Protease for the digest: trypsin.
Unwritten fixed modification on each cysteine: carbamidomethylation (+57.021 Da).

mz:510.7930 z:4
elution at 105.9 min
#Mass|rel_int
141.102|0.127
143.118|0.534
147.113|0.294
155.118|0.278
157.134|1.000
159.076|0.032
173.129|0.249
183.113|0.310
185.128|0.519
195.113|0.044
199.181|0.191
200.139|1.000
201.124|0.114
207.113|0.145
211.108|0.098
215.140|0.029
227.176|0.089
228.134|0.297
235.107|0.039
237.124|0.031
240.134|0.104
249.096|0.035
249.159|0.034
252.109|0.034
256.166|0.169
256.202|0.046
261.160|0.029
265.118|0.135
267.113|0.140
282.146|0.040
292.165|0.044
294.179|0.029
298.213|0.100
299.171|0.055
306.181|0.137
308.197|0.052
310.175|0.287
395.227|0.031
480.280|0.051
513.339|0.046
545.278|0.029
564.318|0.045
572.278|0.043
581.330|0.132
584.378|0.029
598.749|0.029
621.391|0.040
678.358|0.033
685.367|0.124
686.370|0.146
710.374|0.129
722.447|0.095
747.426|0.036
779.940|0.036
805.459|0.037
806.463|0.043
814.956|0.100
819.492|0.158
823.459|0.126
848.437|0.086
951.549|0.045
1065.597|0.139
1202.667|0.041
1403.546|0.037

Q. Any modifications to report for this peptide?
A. No, there is none to report.

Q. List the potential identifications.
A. NLAIALIEHNKIETGIYK (99%)

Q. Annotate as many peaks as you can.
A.
mz,ion
147.113,y(1)
200.139,a(2)
211.108,b(2)-NH3
228.134,b(2)
256.166,internal AIA
282.146,b(3)-NH3
292.165,y(2)-H2O
298.213,internal LAI
299.171,b(3)
310.175,y(2)
395.227,b(4)-NH3
480.280,y(4)
581.330,y(5)
710.374,y(6)
814.956,y(14)^2
823.459,y(7)
951.549,y(8)
1065.597,y(9)
1202.667,y(10)